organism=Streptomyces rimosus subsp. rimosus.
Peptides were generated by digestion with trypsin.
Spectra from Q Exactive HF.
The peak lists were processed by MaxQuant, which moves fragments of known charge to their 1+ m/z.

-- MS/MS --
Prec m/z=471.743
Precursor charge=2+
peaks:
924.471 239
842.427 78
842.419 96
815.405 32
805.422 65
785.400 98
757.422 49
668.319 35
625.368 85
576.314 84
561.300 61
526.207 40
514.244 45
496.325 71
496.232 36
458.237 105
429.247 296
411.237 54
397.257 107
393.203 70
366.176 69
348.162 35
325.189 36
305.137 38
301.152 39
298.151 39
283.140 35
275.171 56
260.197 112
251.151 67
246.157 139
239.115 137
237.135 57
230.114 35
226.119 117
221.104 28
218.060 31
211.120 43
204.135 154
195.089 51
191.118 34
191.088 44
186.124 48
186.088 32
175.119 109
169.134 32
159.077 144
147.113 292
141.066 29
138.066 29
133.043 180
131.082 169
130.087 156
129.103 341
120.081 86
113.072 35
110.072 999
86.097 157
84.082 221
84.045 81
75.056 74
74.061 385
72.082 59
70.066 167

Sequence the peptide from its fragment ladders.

Given a precursor m/z of 471.743 and a charge of 2+, the neutral mass equals 941.471 Da.

Stepping through the y ions from the C-terminus, beginning from water plus a proton (19.018):
y1 147.113: +128.095 = K
y2 204.135: +57.022 = G
y3 275.171: +71.036 = A
y5 429.247: +154.076 = a gap that could be G + P
y6 576.314: +147.067 = F
y8 805.422: +229.108 = a gap that could be Q + T
From the last y ion to the intact peptide (MH+): 137.06 = H

b ions, from the N-terminus, starting at a proton (1.007):
b2 239.115: +238.108 = a gap that could be H + T
b4 514.244: +275.129 = a gap that could be F + Q, or K + M(+15.99)
b6 668.319: +154.075 = a gap that could be G + P
From the final b ion to the full peptide (MH+, water subtracted): 256.15 = a gap that could be K + Q

Across the two ladders, b 239.115 to the complement of y 805.422: 101.05 = T
Across the two ladders, b 239.115 to the complement of y 576.314: 128.06 = Q

So far the sequence reads HTQF[gap 154.075]AGK, with masses in place of the unread parts.

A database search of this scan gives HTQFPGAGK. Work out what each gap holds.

PG weighs 154.074, for the gap of 154.075.
Its calculated mass is 941.472 Da, and the precursor gives 941.471.

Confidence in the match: 99%
Labelled peaks: 110.072 is H immonium, 74.061 is T immonium, 129.103 is y1-H2O, 429.247 is y5, 147.113 is y1, 84.082 is K-NH3 immonium, 70.066 is P immonium, 130.087 is y1-NH3, 204.135 is y2, 239.115 is b2, 226.119 is internal-PGA, 120.081 is F immonium, 576.314 is y6, 84.045 is Q-NH3 immonium, 805.422 is y8, 275.171 is y3, 186.124 is y2-H2O, 514.244 is b4, 211.120 is a2, 496.232 is b4-H2O, 283.140 is internal-PGAG, 668.319 is b6, 186.088 is internal-GAG, 221.104 is b2-H2O